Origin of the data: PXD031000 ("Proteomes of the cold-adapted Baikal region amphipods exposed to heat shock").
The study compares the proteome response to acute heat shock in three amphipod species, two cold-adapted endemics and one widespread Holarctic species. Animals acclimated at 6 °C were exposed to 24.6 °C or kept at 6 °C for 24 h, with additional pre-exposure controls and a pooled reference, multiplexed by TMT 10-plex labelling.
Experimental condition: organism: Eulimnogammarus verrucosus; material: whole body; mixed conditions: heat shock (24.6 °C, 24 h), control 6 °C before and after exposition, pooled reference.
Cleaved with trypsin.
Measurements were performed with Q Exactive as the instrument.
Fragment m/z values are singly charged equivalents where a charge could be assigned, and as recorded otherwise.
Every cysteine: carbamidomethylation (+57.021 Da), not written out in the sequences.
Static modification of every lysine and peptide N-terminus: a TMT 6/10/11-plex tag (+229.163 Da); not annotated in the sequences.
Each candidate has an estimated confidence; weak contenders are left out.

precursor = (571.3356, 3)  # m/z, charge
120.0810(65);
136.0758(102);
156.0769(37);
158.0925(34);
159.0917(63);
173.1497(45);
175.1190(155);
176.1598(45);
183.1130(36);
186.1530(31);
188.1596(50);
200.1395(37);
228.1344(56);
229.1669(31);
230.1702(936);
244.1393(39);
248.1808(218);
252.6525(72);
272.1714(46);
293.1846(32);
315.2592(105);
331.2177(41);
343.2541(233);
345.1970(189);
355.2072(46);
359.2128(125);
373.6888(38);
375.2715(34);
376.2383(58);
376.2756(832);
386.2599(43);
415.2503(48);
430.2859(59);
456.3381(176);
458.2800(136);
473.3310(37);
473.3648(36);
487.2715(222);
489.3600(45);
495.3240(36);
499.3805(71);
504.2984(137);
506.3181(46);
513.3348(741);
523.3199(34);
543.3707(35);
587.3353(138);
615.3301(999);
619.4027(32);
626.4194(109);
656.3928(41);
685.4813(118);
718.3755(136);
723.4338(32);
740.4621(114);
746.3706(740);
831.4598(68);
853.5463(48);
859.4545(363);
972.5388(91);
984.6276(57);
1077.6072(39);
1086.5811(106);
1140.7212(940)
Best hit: EQQMLLNLHK
Probability: 0.99
Modified residues: only the fixed ones
Molecular formula: C70[13C]8H132N18[15N]2O20S
Precursor error: -0.4 ppm
Backbone bonds with an ion: 9 of 9
Measured neutral mass: 1710.985 Da
Stretches of unproven order: none
Ion assignments: 200.1395 -> internal LN-CO | 228.1344 -> internal LN | 230.1702 -> intact tag | 331.2177 -> a1 | 359.2128 -> b1 | 376.2756 -> y1 | 487.2715 -> b2 | 495.3240 -> y2-H2O | 513.3348 -> y2 | 587.3353 -> a3 | 615.3301 -> b3 | 626.4194 -> y3 | 718.3755 -> a4 | 723.4338 -> y4-NH3 | 740.4621 -> y4 | 746.3706 -> b4 | 831.4598 -> a5 | 853.5463 -> y5 | 859.4545 -> b5 | 972.5388 -> b6 | 1086.5811 -> b7